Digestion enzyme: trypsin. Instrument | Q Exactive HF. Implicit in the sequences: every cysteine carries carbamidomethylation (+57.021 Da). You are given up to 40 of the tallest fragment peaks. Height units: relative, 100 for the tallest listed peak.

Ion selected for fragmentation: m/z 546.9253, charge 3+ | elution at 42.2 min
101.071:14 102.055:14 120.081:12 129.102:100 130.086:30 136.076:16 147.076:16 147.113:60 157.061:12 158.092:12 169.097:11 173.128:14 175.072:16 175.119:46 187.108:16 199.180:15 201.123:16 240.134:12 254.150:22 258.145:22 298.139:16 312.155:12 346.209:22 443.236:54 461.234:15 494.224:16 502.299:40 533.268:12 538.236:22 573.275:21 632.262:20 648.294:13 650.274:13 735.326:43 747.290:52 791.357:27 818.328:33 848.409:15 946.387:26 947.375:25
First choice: unidentified